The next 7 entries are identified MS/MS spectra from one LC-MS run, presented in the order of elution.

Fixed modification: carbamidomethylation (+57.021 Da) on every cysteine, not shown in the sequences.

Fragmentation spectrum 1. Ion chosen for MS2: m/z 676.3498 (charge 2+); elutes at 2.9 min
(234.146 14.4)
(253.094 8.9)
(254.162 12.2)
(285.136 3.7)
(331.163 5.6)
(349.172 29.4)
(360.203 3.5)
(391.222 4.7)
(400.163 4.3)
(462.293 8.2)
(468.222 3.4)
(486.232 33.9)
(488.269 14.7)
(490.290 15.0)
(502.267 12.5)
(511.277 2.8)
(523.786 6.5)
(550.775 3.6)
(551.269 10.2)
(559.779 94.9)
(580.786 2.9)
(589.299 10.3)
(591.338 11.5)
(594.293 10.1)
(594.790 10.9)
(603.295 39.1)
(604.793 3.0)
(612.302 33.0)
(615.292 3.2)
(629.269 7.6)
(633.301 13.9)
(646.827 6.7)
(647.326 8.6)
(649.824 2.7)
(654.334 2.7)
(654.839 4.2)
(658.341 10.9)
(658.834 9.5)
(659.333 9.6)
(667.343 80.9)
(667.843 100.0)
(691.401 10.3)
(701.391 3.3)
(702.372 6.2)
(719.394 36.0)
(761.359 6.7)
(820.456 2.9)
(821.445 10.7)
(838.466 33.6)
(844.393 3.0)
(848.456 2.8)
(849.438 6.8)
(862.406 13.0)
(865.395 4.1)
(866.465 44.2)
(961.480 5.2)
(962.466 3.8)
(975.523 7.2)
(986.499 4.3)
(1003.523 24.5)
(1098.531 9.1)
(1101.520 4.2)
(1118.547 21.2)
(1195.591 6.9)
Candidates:
1) RPHVTQFHDSK 99%
Theoretical neutral mass: 1350.6793 Da
Intensity explained: 84%
Bonds covered: 10 of 10
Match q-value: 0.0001
Explained peaks:
(234.146 14.4) <y2>
(253.094 8.9) <internal HD>
(254.162 12.2) <b2>
(285.136 3.7) <internal FH>
(331.163 5.6) <y3-H2O>
(349.172 29.4) <y3>
(360.203 3.5) <b6++>
(391.222 4.7) <b3>
(400.163 4.3) <internal FHD>
(462.293 8.2) <a4>
(468.222 3.4) <y4-H2O>
(486.232 33.9) <y4>
(488.269 14.7) <n/a>
(490.290 15.0) <b4>
(502.267 12.5) <b8++>
(511.277 2.8) <n/a>
(523.786 6.5) <n/a>
(550.775 3.6) <b9-H2O++>
(551.269 10.2) <b9-NH3++>
(559.779 94.9) <b9++>
(580.786 2.9) <n/a>
(589.299 10.3) <y10-H2O++>
(591.338 11.5) <b5>
(594.293 10.1) <b10-H2O++>
(594.790 10.9) <b10-H2O++ isotope>
(603.295 39.1) <b10++>
(604.793 3.0) <n/a>
(612.302 33.0) <n/a>
(615.292 3.2) <y5-H2O>
(629.269 7.6) <n/a>
(633.301 13.9) <y5>
(646.827 6.7) <n/a>
(647.326 8.6) <n/a>
(649.824 2.7) <n/a>
(654.334 2.7) <n/a>
(654.839 4.2) <n/a>
(658.341 10.9) <n/a>
(658.834 9.5) <n/a>
(659.333 9.6) <n/a>
(667.343 80.9) <p-H2O++>
(667.843 100.0) <p-NH3++>
(691.401 10.3) <a6>
(701.391 3.3) <b6-H2O>
(702.372 6.2) <b6-NH3>
(719.394 36.0) <b6>
(761.359 6.7) <y6>
(820.456 2.9) <n/a>
(821.445 10.7) <n/a>
(838.466 33.6) <a7>
(844.393 3.0) <y7-H2O>
(848.456 2.8) <b7-H2O>
(849.438 6.8) <b7-NH3>
(862.406 13.0) <y7>
(865.395 4.1) <n/a>
(866.465 44.2) <b7>
(961.480 5.2) <y8>
(962.466 3.8) <n/a>
(975.523 7.2) <a8>
(986.499 4.3) <b8-NH3>
(1003.523 24.5) <b8>
(1098.531 9.1) <y9>
(1101.520 4.2) <b9-NH3>
(1118.547 21.2) <b9>
(1195.591 6.9) <y10>

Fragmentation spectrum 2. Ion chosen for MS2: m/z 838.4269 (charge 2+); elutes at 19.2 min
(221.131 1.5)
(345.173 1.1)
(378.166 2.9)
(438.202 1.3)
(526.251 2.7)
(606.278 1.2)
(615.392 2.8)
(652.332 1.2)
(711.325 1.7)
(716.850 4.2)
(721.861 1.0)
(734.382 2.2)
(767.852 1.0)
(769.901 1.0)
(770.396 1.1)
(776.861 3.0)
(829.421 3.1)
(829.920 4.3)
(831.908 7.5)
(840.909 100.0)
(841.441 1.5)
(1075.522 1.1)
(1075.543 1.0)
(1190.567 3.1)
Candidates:
1) HATGACLKPTIYESK 90%
Theoretical neutral mass: 1674.8399 Da
Intensity explained: 11%
Bonds covered: 5 of 14
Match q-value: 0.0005
Explained peaks:
(221.131 1.5) <n/a>
(345.173 1.1) <y3-H2O>
(378.166 2.9) <n/a>
(438.202 1.3) <n/a>
(526.251 2.7) <y4>
(606.278 1.2) <n/a>
(615.392 2.8) <n/a>
(652.332 1.2) <n/a>
(711.325 1.7) <b7>
(716.850 4.2) <n/a>
(721.861 1.0) <b13++>
(734.382 2.2) <y13++>
(767.852 1.0) <n/a>
(769.901 1.0) <y14++>
(770.396 1.1) <n/a>
(776.861 3.0) <n/a>
(829.421 3.1) <p-H2O++>
(829.920 4.3) <p-NH3++>
(831.908 7.5) <n/a>
(840.909 100.0) <n/a>
(841.441 1.5) <n/a>
(1075.522 1.1) <n/a>
(1075.543 1.0) <n/a>
(1190.567 3.1) <n/a>

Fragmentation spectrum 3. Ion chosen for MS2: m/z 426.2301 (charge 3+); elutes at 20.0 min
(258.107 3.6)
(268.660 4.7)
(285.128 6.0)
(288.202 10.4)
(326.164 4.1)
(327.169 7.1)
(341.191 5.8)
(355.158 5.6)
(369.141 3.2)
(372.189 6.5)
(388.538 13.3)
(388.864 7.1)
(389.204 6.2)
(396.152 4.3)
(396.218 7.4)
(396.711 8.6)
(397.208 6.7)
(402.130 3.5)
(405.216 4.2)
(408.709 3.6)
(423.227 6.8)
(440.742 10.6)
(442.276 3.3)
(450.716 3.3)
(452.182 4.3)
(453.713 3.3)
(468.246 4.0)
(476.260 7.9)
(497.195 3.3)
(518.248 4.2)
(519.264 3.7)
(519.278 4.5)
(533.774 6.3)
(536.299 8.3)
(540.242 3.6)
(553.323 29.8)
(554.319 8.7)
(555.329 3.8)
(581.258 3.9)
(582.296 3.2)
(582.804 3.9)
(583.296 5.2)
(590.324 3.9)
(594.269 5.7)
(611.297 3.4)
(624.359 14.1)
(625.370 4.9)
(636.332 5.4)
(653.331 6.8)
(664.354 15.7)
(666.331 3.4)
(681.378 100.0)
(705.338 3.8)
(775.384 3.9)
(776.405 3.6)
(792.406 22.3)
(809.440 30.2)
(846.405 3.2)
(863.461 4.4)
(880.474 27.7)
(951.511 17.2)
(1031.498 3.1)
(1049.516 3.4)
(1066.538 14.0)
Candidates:
1) LPDAAQGAQHIR 99%
Theoretical neutral mass: 1275.6684 Da
Intensity explained: 70%
Bonds covered: 9 of 11
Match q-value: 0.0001
Explained peaks:
(258.107 3.6) <internal DAA>
(268.660 4.7) <n/a>
(285.128 6.0) <n/a>
(288.202 10.4) <y2>
(326.164 4.1) <n/a>
(327.169 7.1) <n/a>
(341.191 5.8) <y6++>
(355.158 5.6) <internal PDAA>
(369.141 3.2) <n/a>
(372.189 6.5) <n/a>
(388.538 13.3) <y11+++>
(388.864 7.1) <n/a>
(389.204 6.2) <n/a>
(396.152 4.3) <n/a>
(396.218 7.4) <n/a>
(396.711 8.6) <y7-NH3++>
(397.208 6.7) <b4>
(402.130 3.5) <n/a>
(405.216 4.2) <y7++>
(408.709 3.6) <n/a>
(423.227 6.8) <n/a>
(440.742 10.6) <y8++>
(442.276 3.3) <n/a>
(450.716 3.3) <n/a>
(452.182 4.3) <n/a>
(453.713 3.3) <n/a>
(468.246 4.0) <b5>
(476.260 7.9) <y9++>
(497.195 3.3) <n/a>
(518.248 4.2) <n/a>
(519.264 3.7) <n/a>
(519.278 4.5) <n/a>
(533.774 6.3) <y10++>
(536.299 8.3) <y4-NH3>
(540.242 3.6) <internal PDAAQG>
(553.323 29.8) <y4>
(554.319 8.7) <n/a>
(555.329 3.8) <n/a>
(581.258 3.9) <n/a>
(582.296 3.2) <y11++>
(582.804 3.9) <n/a>
(583.296 5.2) <n/a>
(590.324 3.9) <n/a>
(594.269 5.7) <n/a>
(611.297 3.4) <n/a>
(624.359 14.1) <y5>
(625.370 4.9) <n/a>
(636.332 5.4) <n/a>
(653.331 6.8) <b7>
(664.354 15.7) <y6-NH3>
(666.331 3.4) <n/a>
(681.378 100.0) <y6>
(705.338 3.8) <n/a>
(775.384 3.9) <n/a>
(776.405 3.6) <n/a>
(792.406 22.3) <y7-NH3>
(809.440 30.2) <y7>
(846.405 3.2) <n/a>
(863.461 4.4) <y8-NH3>
(880.474 27.7) <y8>
(951.511 17.2) <y9>
(1031.498 3.1) <n/a>
(1049.516 3.4) <y10-NH3>
(1066.538 14.0) <y10>

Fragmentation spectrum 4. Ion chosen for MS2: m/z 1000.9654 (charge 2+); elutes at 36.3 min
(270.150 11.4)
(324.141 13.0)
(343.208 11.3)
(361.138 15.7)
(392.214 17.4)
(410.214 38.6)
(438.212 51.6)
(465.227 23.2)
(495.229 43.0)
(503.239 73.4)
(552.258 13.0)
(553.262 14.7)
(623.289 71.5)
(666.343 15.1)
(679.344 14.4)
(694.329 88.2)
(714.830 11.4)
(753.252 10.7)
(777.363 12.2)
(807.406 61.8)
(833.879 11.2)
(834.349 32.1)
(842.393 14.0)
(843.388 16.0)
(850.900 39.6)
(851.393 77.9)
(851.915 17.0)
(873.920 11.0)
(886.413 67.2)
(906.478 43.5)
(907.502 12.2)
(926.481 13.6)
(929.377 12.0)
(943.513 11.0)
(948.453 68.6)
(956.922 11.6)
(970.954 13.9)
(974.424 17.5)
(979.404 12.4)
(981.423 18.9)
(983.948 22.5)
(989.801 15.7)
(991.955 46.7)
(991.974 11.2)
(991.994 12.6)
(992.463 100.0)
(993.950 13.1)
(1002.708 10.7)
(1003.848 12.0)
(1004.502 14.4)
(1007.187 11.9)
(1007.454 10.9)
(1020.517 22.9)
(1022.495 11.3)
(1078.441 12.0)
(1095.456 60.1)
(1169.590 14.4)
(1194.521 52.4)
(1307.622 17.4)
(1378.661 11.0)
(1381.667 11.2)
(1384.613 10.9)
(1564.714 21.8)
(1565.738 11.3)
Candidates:
1) TQAHGGAALVNFSEDCPAR 99%
Theoretical neutral mass: 1999.9170 Da
Intensity explained: 59%
Bonds covered: 13 of 18
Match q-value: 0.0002
Explained peaks:
(270.150 11.4) <n/a>
(324.141 13.0) <n/a>
(343.208 11.3) <y3>
(361.138 15.7) <n/a>
(392.214 17.4) <n/a>
(410.214 38.6) <a4>
(438.212 51.6) <b4>
(465.227 23.2) <n/a>
(495.229 43.0) <b5>
(503.239 73.4) <y4>
(552.258 13.0) <b6>
(553.262 14.7) <n/a>
(623.289 71.5) <b7>
(666.343 15.1) <n/a>
(679.344 14.4) <n/a>
(694.329 88.2) <b8>
(714.830 11.4) <n/a>
(753.252 10.7) <n/a>
(777.363 12.2) <n/a>
(807.406 61.8) <b9>
(833.879 11.2) <n/a>
(834.349 32.1) <y7>
(842.393 14.0) <y16-NH3++>
(843.388 16.0) <n/a>
(850.900 39.6) <y16++>
(851.393 77.9) <n/a>
(851.915 17.0) <n/a>
(873.920 11.0) <n/a>
(886.413 67.2) <y17++>
(906.478 43.5) <b10>
(907.502 12.2) <n/a>
(926.481 13.6) <n/a>
(929.377 12.0) <n/a>
(943.513 11.0) <n/a>
(948.453 68.6) <n/a>
(956.922 11.6) <n/a>
(970.954 13.9) <n/a>
(974.424 17.5) <n/a>
(979.404 12.4) <n/a>
(981.423 18.9) <y8>
(983.948 22.5) <n/a>
(989.801 15.7) <n/a>
(991.955 46.7) <p-H2O++>
(991.974 11.2) <n/a>
(991.994 12.6) <n/a>
(992.463 100.0) <p-NH3++>
(993.950 13.1) <n/a>
(1002.708 10.7) <n/a>
(1003.848 12.0) <n/a>
(1004.502 14.4) <n/a>
(1007.187 11.9) <n/a>
(1007.454 10.9) <n/a>
(1020.517 22.9) <b11>
(1022.495 11.3) <n/a>
(1078.441 12.0) <y9-NH3>
(1095.456 60.1) <y9>
(1169.590 14.4) <n/a>
(1194.521 52.4) <y10>
(1307.622 17.4) <y11>
(1378.661 11.0) <y12>
(1381.667 11.2) <n/a>
(1384.613 10.9) <n/a>
(1564.714 21.8) <n/a>
(1565.738 11.3) <n/a>

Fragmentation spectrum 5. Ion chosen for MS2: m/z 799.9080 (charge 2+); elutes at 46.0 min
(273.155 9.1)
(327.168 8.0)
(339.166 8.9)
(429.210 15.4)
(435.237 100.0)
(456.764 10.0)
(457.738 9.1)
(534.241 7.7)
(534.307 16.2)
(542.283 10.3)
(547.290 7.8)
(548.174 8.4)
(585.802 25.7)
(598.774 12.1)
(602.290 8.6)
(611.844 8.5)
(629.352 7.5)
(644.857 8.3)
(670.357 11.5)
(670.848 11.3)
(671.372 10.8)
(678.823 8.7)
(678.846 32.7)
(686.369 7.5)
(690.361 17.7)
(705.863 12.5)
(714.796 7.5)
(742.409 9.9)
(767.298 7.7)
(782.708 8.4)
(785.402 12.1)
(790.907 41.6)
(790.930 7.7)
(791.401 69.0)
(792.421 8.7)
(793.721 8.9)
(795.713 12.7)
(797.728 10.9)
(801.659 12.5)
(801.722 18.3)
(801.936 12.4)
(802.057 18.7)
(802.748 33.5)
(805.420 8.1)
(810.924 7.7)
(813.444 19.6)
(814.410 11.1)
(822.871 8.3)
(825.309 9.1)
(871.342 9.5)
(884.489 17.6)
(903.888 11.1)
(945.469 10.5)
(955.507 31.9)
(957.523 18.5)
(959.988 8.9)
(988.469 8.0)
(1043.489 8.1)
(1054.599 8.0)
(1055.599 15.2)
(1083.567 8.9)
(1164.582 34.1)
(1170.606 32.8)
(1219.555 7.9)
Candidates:
1) EIWSQGINHVPYR 99%
Theoretical neutral mass: 1597.8001 Da
Intensity explained: 46%
Bonds covered: 8 of 12
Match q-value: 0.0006
Explained peaks:
(273.155 9.1) <n/a>
(327.168 8.0) <n/a>
(339.166 8.9) <n/a>
(429.210 15.4) <b3>
(435.237 100.0) <y3>
(456.764 10.0) <n/a>
(457.738 9.1) <n/a>
(534.241 7.7) <n/a>
(534.307 16.2) <y4>
(542.283 10.3) <y9++>
(547.290 7.8) <n/a>
(548.174 8.4) <n/a>
(585.802 25.7) <y10++>
(598.774 12.1) <n/a>
(602.290 8.6) <n/a>
(611.844 8.5) <n/a>
(629.352 7.5) <n/a>
(644.857 8.3) <n/a>
(670.357 11.5) <n/a>
(670.848 11.3) <n/a>
(671.372 10.8) <y5>
(678.823 8.7) <n/a>
(678.846 32.7) <y11++>
(686.369 7.5) <n/a>
(690.361 17.7) <n/a>
(705.863 12.5) <n/a>
(714.796 7.5) <n/a>
(742.409 9.9) <n/a>
(767.298 7.7) <n/a>
(782.708 8.4) <n/a>
(785.402 12.1) <y6>
(790.907 41.6) <p-H2O++>
(790.930 7.7) <n/a>
(791.401 69.0) <p-NH3++>
(792.421 8.7) <n/a>
(793.721 8.9) <n/a>
(795.713 12.7) <n/a>
(797.728 10.9) <n/a>
(801.659 12.5) <n/a>
(801.722 18.3) <n/a>
(801.936 12.4) <n/a>
(802.057 18.7) <n/a>
(802.748 33.5) <n/a>
(805.420 8.1) <n/a>
(810.924 7.7) <n/a>
(813.444 19.6) <n/a>
(814.410 11.1) <b7>
(822.871 8.3) <n/a>
(825.309 9.1) <n/a>
(871.342 9.5) <n/a>
(884.489 17.6) <n/a>
(903.888 11.1) <n/a>
(945.469 10.5) <n/a>
(955.507 31.9) <y8>
(957.523 18.5) <n/a>
(959.988 8.9) <n/a>
(988.469 8.0) <n/a>
(1043.489 8.1) <n/a>
(1054.599 8.0) <n/a>
(1055.599 15.2) <n/a>
(1083.567 8.9) <y9>
(1164.582 34.1) <b10>
(1170.606 32.8) <y10>
(1219.555 7.9) <n/a>

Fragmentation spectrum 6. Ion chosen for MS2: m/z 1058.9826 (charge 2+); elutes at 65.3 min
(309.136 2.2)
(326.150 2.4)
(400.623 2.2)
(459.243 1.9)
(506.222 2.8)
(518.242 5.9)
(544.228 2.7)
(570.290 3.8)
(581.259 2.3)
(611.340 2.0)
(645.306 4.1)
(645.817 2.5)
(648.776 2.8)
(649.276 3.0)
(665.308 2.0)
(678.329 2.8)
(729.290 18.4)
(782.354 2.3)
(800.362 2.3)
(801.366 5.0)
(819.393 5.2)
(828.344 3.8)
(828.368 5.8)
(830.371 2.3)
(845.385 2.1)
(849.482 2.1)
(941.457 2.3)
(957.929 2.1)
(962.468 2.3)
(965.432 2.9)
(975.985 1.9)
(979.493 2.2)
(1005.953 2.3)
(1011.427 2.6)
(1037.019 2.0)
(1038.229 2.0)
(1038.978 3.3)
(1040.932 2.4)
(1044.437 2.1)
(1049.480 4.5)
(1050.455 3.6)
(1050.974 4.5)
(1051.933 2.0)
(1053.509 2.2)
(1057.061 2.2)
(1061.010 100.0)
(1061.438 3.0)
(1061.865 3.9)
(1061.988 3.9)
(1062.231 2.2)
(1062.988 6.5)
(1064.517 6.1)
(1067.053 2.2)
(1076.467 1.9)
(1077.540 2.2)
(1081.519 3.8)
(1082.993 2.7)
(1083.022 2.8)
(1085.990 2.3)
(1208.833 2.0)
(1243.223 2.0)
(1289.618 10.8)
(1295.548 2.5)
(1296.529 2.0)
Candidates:
1) (-17.03)-QLGTCEGVPQVHYFGPCGK 90%
Theoretical neutral mass: 2115.9506 Da
Intensity explained: 21%
Bonds covered: 7 of 18
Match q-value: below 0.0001
Explained peaks:
(309.136 2.2) <n/a>
(326.150 2.4) <n/a>
(400.623 2.2) <n/a>
(459.243 1.9) <n/a>
(506.222 2.8) <n/a>
(518.242 5.9) <y5>
(544.228 2.7) <n/a>
(570.290 3.8) <n/a>
(581.259 2.3) <n/a>
(611.340 2.0) <n/a>
(645.306 4.1) <b12++>
(645.817 2.5) <n/a>
(648.776 2.8) <n/a>
(649.276 3.0) <n/a>
(665.308 2.0) <y6>
(678.329 2.8) <n/a>
(729.290 18.4) <b7>
(782.354 2.3) <n/a>
(800.362 2.3) <b14++>
(801.366 5.0) <n/a>
(819.393 5.2) <n/a>
(828.344 3.8) <b8>
(828.368 5.8) <y7>
(830.371 2.3) <n/a>
(845.385 2.1) <n/a>
(849.482 2.1) <n/a>
(941.457 2.3) <n/a>
(957.929 2.1) <n/a>
(962.468 2.3) <n/a>
(965.432 2.9) <y8>
(975.985 1.9) <n/a>
(979.493 2.2) <n/a>
(1005.953 2.3) <n/a>
(1011.427 2.6) <n/a>
(1037.019 2.0) <n/a>
(1038.229 2.0) <n/a>
(1038.978 3.3) <n/a>
(1040.932 2.4) <n/a>
(1044.437 2.1) <n/a>
(1049.480 4.5) <n/a>
(1050.455 3.6) <p-NH3++>
(1050.974 4.5) <n/a>
(1051.933 2.0) <n/a>
(1053.509 2.2) <n/a>
(1057.061 2.2) <n/a>
(1061.010 100.0) <n/a>
(1061.438 3.0) <n/a>
(1061.865 3.9) <n/a>
(1061.988 3.9) <n/a>
(1062.231 2.2) <n/a>
(1062.988 6.5) <n/a>
(1064.517 6.1) <y9>
(1067.053 2.2) <n/a>
(1076.467 1.9) <n/a>
(1077.540 2.2) <n/a>
(1081.519 3.8) <n/a>
(1082.993 2.7) <n/a>
(1083.022 2.8) <n/a>
(1085.990 2.3) <n/a>
(1208.833 2.0) <n/a>
(1243.223 2.0) <n/a>
(1289.618 10.8) <b12>
(1295.548 2.5) <n/a>
(1296.529 2.0) <n/a>

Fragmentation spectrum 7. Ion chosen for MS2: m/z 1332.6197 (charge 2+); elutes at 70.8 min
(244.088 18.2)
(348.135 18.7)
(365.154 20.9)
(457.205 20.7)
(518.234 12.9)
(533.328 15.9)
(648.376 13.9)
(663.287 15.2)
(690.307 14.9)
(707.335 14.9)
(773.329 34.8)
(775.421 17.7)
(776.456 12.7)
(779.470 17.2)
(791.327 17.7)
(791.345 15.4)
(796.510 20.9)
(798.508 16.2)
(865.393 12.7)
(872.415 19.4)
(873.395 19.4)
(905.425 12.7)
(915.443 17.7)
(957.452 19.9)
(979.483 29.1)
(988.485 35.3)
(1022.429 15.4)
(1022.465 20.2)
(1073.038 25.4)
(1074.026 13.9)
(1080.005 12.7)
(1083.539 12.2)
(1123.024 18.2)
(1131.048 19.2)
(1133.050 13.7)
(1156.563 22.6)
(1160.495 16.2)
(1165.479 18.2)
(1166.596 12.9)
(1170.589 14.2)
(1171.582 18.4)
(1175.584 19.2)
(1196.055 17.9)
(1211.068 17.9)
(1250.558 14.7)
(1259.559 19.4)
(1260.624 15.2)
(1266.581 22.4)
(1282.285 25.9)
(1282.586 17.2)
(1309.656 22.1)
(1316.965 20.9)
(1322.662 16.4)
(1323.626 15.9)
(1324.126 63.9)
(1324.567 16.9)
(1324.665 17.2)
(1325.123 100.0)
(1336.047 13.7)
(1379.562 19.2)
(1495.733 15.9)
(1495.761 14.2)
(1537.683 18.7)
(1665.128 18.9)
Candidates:
1) SWMDGLTIQDFNQHSEQNTSVVK 90%
Theoretical neutral mass: 2663.2286 Da
Intensity explained: 24%
Bonds covered: 7 of 22
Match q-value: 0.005
Explained peaks:
(244.088 18.2) <n/a>
(348.135 18.7) <n/a>
(365.154 20.9) <n/a>
(457.205 20.7) <n/a>
(518.234 12.9) <n/a>
(533.328 15.9) <y5>
(648.376 13.9) <n/a>
(663.287 15.2) <n/a>
(690.307 14.9) <n/a>
(707.335 14.9) <n/a>
(773.329 34.8) <b7-H2O>
(775.421 17.7) <y7>
(776.456 12.7) <n/a>
(779.470 17.2) <n/a>
(791.327 17.7) <n/a>
(791.345 15.4) <b7>
(796.510 20.9) <n/a>
(798.508 16.2) <n/a>
(865.393 12.7) <n/a>
(872.415 19.4) <y15-NH3++>
(873.395 19.4) <n/a>
(905.425 12.7) <n/a>
(915.443 17.7) <n/a>
(957.452 19.9) <n/a>
(979.483 29.1) <y17-NH3++>
(988.485 35.3) <n/a>
(1022.429 15.4) <n/a>
(1022.465 20.2) <n/a>
(1073.038 25.4) <y19++>
(1074.026 13.9) <n/a>
(1080.005 12.7) <n/a>
(1083.539 12.2) <n/a>
(1123.024 18.2) <n/a>
(1131.048 19.2) <n/a>
(1133.050 13.7) <n/a>
(1156.563 22.6) <n/a>
(1160.495 16.2) <b20++>
(1165.479 18.2) <n/a>
(1166.596 12.9) <n/a>
(1170.589 14.2) <n/a>
(1171.582 18.4) <n/a>
(1175.584 19.2) <n/a>
(1196.055 17.9) <y21++>
(1211.068 17.9) <n/a>
(1250.558 14.7) <b22-H2O++>
(1259.559 19.4) <b22++>
(1260.624 15.2) <n/a>
(1266.581 22.4) <n/a>
(1282.285 25.9) <n/a>
(1282.586 17.2) <n/a>
(1309.656 22.1) <n/a>
(1316.965 20.9) <n/a>
(1322.662 16.4) <n/a>
(1323.626 15.9) <p-H2O++>
(1324.126 63.9) <p-NH3++>
(1324.567 16.9) <n/a>
(1324.665 17.2) <n/a>
(1325.123 100.0) <n/a>
(1336.047 13.7) <n/a>
(1379.562 19.2) <n/a>
(1495.733 15.9) <n/a>
(1495.761 14.2) <n/a>
(1537.683 18.7) <n/a>
(1665.128 18.9) <n/a>

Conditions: The sample comes from Adineta vaga. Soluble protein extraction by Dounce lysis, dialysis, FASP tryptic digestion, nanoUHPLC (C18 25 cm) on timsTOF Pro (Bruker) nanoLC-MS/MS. Conditions of this sample: material: whole animal soluble protein extract. Protein digestion was performed with trypsin. The measurements were made on timsTOF Pro.